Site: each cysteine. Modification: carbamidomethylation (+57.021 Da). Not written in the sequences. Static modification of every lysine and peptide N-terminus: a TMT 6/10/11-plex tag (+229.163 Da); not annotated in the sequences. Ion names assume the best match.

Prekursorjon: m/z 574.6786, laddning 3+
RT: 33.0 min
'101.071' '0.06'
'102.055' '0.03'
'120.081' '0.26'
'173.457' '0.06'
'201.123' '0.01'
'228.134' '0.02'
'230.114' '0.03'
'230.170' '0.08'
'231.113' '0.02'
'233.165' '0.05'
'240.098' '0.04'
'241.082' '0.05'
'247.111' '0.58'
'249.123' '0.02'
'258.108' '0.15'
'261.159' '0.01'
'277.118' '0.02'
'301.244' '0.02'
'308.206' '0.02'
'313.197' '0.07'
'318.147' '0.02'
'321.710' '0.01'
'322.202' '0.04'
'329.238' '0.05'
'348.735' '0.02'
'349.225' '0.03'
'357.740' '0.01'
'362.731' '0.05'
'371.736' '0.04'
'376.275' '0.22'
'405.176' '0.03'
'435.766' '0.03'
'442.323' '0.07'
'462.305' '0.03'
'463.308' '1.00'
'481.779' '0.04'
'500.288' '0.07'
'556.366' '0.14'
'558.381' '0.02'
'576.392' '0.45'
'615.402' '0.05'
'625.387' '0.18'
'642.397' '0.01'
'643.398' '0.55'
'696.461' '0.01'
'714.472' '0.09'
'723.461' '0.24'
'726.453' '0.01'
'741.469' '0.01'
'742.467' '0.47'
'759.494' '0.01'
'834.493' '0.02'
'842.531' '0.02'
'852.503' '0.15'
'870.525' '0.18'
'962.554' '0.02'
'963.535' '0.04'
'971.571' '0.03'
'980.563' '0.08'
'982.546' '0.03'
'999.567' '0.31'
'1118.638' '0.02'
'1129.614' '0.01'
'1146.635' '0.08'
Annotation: 376.275 -> y_1 +K; 463.308 -> y_2 +S; 576.392 -> y_3 +I; 723.461 -> y_4 +F; 852.503 -> y_5 +E; 980.563 -> y_6 +Q; 329.238 -> b_1 +V; 442.323 -> b_2 +L; 556.366 -> b_3 +N; 643.398 -> b_4 +S; 742.467 -> b_5 +V; 870.525 -> b_6 +Q; 999.567 -> b_7 +E; 1146.635 -> b_8 +F; 558.381 -> y_3-H2O; 834.493 -> y_5-H2O; 962.554 -> y_6-H2O; 963.535 -> y_6-NH3; 481.779 -> y_6-H2O 2+; 625.387 -> b_4-H2O; 982.546 -> b_7-NH3; 1129.614 -> b_8-NH3; 301.244 -> a_1; 615.402 -> a_4; 714.472 -> a_5; 842.531 -> a_6; 971.571 -> a_7; 1118.638 -> a_8; 201.123 -> int(IS); 228.134 -> int(LN); 230.114 -> int(QE-CO); 233.165 -> int(FI-CO); 240.098 -> int(QE-H2O); 249.123 -> int(EF-CO); 258.108 -> int(QE); 261.159 -> int(FI); 277.118 -> int(EF); 405.176 -> int(QEF); 101.071 -> Imm-Q; 102.055 -> Imm-E; 120.081 -> Imm-F; 230.170 -> tag ion
ID: VLNSVQEFISK
Estimated confidence: firm
Close rivals: n/a
Modifications: only the fixed ones
Chemical formula: C73[13C]8H134N16[15N]2O22
Monoisotopic mass: 1721.0129 Da
Precursor error: +0.6 ppm
Backbone bonds with an ion: 10 of 10
From protein: Fibrous sheath-interacting protein 2 (FSIP2, Q5CZC0)
Position in protein: 6216-6226
Species: Homo sapiens
Measured neutral mass: 1721.014 Da
Order not fixed by the main ion series: none

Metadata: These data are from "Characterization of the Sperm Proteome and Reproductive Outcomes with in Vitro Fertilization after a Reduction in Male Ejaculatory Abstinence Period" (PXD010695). The sample comes from Homo sapiens. Experimental condition: material: sperm from semen; clinical group: normal. Protease used: trypsin. How were the spectra acquired? On Orbitrap Fusion, using HCD.